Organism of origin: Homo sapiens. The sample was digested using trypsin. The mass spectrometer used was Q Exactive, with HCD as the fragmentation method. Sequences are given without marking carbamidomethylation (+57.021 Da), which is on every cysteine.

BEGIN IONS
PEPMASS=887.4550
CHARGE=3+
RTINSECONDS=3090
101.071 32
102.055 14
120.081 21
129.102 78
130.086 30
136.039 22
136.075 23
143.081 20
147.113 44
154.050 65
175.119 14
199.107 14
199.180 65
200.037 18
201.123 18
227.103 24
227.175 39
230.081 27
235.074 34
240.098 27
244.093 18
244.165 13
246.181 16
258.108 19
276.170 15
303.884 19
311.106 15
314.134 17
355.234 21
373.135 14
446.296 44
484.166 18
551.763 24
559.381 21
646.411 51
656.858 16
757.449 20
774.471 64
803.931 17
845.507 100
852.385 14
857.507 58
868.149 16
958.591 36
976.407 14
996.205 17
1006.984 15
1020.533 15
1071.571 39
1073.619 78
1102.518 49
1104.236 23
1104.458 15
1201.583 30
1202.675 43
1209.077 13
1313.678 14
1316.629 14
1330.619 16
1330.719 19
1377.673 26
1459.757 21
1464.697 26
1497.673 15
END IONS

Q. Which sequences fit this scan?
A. ILQCTKDNEVEQEDLAQSLSLVK
Conf.: 0.99

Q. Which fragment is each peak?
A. 101.071 [imm(Q)]; 102.055 [imm(E)]; 129.102 [y1-H2O]; 130.086 [y1-NH3]; 147.113 [y1]; 199.180 [a2]; 201.123 [int SL]; 227.175 [b2]; 240.098 [int EQ-H2O]; 244.093 [int NE]; 246.181 [y2]; 258.108 [int EQ]; 355.234 [b3]; 373.135 [int QED]; 446.296 [y4]; 551.763 [b9^2+]; 559.381 [y5]; 646.411 [y6]; 656.858 [y12-H2O^2+]; 757.449 [y7-NH3]; 774.471 [y7]; 845.507 [y8]; 958.591 [y9]; 1073.619 [y10]; 1102.518 [b9]; 1201.583 [b10]; 1209.077 [y21-NH3^2+]; 1330.619 [b11]; 1330.719 [y12]; 1459.757 [y13]